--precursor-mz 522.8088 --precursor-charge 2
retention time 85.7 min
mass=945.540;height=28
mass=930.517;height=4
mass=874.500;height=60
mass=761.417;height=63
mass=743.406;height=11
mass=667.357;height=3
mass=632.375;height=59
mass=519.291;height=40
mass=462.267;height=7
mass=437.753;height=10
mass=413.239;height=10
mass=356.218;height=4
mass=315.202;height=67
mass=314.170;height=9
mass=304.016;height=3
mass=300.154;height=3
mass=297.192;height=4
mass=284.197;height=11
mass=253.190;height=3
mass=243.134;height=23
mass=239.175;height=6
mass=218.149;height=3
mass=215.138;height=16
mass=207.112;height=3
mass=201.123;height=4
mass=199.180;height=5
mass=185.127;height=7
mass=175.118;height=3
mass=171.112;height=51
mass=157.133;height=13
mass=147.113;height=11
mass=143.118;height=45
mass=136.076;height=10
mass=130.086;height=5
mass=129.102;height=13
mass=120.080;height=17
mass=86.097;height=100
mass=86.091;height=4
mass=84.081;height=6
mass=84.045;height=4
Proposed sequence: VAIELGFPAK
Chance of being right: 0.99
Mods: none | Calculated monoisotopic mass: 1043.6015 Da | Intensity explained: 94% | Cleavages seen: 9 of 9 | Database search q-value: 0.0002 | Protein: Iron-sulfur cluster carrier protein (apbC, A0A9E4U238) | Position in protein: 43-52
Fragment matches: 147.11 y1+, 218.15 y2+, 315.20 y3+, 462.27 y4+, 519.29 y5+, 632.38 y6+, 761.42 y7+, 874.50 y8+, 437.75 y8++, 945.54 y9+, 171.11 b2+, 284.20 b3+, 413.24 b4+, 129.10 y1-H2O+, 130.09 y1-NH3+, 201.12 y2-NH3+, 297.19 y3-H2O+, 743.41 y7-H2O+, 143.12 a2+, 157.13 int(AI-CO), 185.13 int(AI), 215.14 int(IE-CO), 243.13 int(IE), 300.15 int(ELG), 314.17 int(AIE), 356.22 int(IEL), 84.05 Imm-E-H2O, 84.08 Imm-K-NH3, 86.10 Imm-L/I, 120.08 Imm-F

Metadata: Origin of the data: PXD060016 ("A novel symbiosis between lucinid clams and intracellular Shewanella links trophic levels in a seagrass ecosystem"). Metaproteomic study of gill tissue from the lucinid clam Loripes orbiculatus collected in intertidal seagrass meadows at two sites, characterising the sulfur-oxidizing symbiont and a novel intracellular Shewanella symbiont. Twenty specimens (10 per site) were analysed. Sample conditions: organism: Loripes orbiculatus with symbionts (Candidatus Thiodiazotropha taylori, Shewanella sp.); material: gill tissue; setting: intertidal seagrass sediment. Protease for the digest: trypsin. Run on Q Exactive HF, fragmented with HCD.